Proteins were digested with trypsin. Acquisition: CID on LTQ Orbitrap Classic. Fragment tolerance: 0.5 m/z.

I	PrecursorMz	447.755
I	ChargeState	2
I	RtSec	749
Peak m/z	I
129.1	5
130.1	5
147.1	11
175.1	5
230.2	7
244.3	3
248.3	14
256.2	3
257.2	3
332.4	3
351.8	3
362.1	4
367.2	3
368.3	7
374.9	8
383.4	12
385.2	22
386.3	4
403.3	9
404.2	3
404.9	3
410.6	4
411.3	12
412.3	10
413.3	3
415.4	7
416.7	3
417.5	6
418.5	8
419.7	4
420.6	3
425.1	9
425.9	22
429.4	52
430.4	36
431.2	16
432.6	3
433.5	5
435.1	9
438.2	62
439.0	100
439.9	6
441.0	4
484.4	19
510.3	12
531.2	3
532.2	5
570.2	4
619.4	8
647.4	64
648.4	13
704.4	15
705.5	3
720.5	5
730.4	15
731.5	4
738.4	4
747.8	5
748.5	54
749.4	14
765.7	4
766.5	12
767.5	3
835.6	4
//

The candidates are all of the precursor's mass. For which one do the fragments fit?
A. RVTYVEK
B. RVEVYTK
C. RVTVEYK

B

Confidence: very strong
Fragment assignments: y1 = 147.1 | y2 = 248.3 | y3 = 411.3 | y4 = 510.3 | b2 = 256.2 | b3 = 385.2 | b4 = 484.4 | b5 = 647.4 | b6 = 748.5 | b3-H2O = 367.2 | b3-NH3 = 368.3 | b6-H2O = 730.4 | a5 = 619.4 | parent-H2O++ = 439.0 | b3 iso1 = 386.3 | b5 iso1 = 648.4 | b6 iso1 = 749.4